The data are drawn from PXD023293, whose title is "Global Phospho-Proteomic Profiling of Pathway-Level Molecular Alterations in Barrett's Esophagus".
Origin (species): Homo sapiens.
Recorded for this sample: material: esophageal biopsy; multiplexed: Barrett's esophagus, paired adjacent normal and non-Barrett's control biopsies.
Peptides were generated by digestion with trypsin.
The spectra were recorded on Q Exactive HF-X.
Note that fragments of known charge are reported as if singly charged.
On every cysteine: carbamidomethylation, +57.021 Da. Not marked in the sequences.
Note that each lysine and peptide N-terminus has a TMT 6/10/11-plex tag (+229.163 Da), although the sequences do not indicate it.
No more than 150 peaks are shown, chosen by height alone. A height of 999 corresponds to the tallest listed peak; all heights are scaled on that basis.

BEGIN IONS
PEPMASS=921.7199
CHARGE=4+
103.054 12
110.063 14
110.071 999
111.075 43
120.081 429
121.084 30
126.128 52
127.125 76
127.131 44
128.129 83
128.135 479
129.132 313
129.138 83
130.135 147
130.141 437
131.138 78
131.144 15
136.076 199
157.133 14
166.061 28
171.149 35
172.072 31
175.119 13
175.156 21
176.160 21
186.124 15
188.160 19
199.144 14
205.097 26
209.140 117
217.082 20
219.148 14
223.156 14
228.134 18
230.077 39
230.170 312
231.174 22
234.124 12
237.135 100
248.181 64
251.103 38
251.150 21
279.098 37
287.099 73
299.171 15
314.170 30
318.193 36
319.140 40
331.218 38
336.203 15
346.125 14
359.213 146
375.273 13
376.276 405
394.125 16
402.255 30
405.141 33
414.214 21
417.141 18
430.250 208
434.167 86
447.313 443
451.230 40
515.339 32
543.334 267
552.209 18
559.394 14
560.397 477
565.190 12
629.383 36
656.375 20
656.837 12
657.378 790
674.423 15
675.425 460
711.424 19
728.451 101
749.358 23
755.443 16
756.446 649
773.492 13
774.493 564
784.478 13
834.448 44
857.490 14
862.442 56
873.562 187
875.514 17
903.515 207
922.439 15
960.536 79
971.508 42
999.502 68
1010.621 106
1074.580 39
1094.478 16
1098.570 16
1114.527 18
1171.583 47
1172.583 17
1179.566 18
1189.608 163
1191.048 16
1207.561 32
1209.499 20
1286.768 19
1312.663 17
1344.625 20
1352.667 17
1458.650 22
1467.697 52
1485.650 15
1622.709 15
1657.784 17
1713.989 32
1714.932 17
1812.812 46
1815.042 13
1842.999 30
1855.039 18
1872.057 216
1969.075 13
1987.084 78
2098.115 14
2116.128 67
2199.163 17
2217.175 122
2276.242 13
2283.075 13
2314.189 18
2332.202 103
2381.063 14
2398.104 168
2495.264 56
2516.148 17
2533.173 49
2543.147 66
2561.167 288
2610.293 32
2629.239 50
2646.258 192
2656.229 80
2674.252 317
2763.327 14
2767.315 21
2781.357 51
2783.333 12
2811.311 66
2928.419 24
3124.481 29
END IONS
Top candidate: EALNVFGNDYDTEDGTGVRDYIHVVDLAK
Est. probability: 99%
Also possible: none in contention
Formula: C157[13C]8H253N39[15N]2O54; Monoisotopic mass: 3682.8521 Da; Matched intensity: 91%; From protein: UDP-glucose 4-epimerase (GALE, Q14376); Location: 221-249; Order taken from the database: G17-R19
Labelled peaks: 110.071: Imm-H; 657.378: b4; 756.446: b5; 774.493: y5; 128.135: tag reporter; 560.397: y3; 675.425: y4; 447.313: y2; 130.141: tag reporter; 120.081: Imm-F; 376.276: y1; 2674.252: b22; 129.132: tag reporter; 230.170: cleaved tag; 2561.167: b21; 543.334: b3; 1872.057: y15; 430.250: b2; 903.515: b6; 136.076: Imm-Y; 2646.258: a22; 873.562: y6; 2398.104: b20; 1189.608: b9; 130.135: tag reporter; 359.213: b1; 2217.175: y18; 209.140: HV-28 internal; 1010.621: y7; 2332.202: y19; 728.451: a5; 237.135: HV internal; 434.167: FGND internal; 128.129: tag reporter; 129.138: tag reporter; 2656.229: b22-18; 960.536: b7; 131.138: tag reporter; 1987.084: y16; 127.125: tag reporter; 287.099: GND internal; 2116.128: y17; 2811.311: b23; 2543.147: b21-18; 2495.264: y20; 1467.697: b11; 126.128: tag reporter; 2781.357: y23; 2533.173: a21; 1812.812: b14; 127.131: tag reporter; 111.075: Imm-H 13C; 319.140: FGN internal; 451.230: HVVD internal; 230.077: ND internal; 1074.580: b8; 251.103: DY-28 internal; 331.218: a1; 279.098: DY internal; 629.383: a4; 171.149: VV-28 internal; 1713.989: y13; 515.339: a3; 2610.293: y21; 172.072: GN internal; 314.170: VVD internal; 402.255: a2; 121.084: Imm-F 13C; 3124.481: b26; 205.097: FG internal; 2928.419: y24; 231.174: cleaved tag 13C; 251.150: IH internal; 414.214: YIH internal; 217.082: DT internal; 1286.768: y9; 2314.189: y19-18; 1855.039: y15-17; 228.134: LN internal; 875.514: a6; 2199.163: y18-18; 1352.667: b10; 1191.048: b20-17^2; 394.125: DYD internal; 131.144: tag reporter; 336.203: HVV internal; 299.171: ALN internal; 199.144: VV internal; 857.490: y13^2; 2381.063: b20-17; 2098.115: y17-18; 2763.327: y23-18; 223.156: IH-28 internal; 346.125: DTE internal; 1969.075: y16-18; 2283.075: b19; 1815.042: y14